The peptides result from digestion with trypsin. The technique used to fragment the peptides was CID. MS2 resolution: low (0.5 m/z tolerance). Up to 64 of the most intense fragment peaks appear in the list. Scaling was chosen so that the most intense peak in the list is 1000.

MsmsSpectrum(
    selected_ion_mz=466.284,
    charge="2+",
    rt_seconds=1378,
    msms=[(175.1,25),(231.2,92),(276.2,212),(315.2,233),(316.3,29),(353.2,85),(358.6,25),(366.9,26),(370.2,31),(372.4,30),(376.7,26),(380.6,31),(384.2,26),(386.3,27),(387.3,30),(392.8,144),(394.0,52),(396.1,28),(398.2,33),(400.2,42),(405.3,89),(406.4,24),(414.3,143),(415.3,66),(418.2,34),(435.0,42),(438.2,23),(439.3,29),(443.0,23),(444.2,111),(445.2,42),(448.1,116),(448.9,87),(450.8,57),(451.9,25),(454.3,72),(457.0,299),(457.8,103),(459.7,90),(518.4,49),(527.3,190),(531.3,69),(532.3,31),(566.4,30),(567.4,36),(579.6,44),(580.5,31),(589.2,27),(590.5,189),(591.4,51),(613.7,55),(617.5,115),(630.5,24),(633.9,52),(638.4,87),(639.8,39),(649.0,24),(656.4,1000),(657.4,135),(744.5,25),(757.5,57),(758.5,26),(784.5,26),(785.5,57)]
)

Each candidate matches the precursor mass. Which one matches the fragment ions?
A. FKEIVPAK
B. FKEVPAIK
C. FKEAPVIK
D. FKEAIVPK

Candidate A: FKEIVPAK.

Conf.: 99%
Fragment annotation: 276.2 -> b2, 315.2 -> y3, 392.8 -> y7^2, 405.3 -> b3, 406.4 -> b3+i, 414.3 -> y4, 518.4 -> b4, 527.3 -> y5, 617.5 -> b5, 638.4 -> y6-H2O, 656.4 -> y6, 657.4 -> y6+i, 757.5 -> a7, 784.5 -> y7, 785.5 -> b7